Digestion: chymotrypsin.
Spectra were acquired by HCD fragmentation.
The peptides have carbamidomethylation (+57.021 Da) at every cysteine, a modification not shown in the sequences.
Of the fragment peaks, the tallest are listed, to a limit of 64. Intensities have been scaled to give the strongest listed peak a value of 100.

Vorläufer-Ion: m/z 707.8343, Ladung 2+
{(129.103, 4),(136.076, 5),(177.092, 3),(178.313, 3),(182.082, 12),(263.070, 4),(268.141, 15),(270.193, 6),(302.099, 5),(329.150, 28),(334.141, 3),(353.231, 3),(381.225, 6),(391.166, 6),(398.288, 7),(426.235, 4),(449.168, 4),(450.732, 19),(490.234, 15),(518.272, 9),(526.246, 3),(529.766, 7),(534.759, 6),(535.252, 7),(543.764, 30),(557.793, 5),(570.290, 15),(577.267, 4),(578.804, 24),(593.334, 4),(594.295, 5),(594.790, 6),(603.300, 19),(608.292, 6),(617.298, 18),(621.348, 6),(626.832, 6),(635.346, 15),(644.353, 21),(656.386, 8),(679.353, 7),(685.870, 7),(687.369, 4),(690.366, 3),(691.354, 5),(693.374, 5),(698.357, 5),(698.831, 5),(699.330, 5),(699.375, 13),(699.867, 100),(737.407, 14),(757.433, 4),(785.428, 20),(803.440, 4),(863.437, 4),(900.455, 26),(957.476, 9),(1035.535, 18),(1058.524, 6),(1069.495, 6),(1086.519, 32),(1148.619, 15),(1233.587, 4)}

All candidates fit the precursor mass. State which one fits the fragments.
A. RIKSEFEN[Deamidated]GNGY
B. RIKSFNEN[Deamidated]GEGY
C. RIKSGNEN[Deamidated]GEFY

C, namely RIKSGNEN[Deamidated]GEFY. Matched b and y ions stand at 6 for A, 5 for B and 13 for C.

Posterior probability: 0.99
Peak assignments: b10 1086.519, b10++ 543.764, y2 329.150, b8 900.455, b7 785.428, b8++ 450.732, b11++ 617.298, y1 182.082, b9 957.476, b6 656.386, b10-NH3++ 535.252, b3 398.288, b10-H2O++ 534.759, b2 270.193, a10 1058.524, b11-H2O++ 608.292, b10-NH3 1069.495, internal EN[Deamidated]G 302.099, precursor-H2O++ M+1 699.330, precursor-H2O++ 698.831, immonium Y 136.076, internal N[Deamidated]GEF 449.168, b11 1233.587, a7 757.433, internal GEF 334.141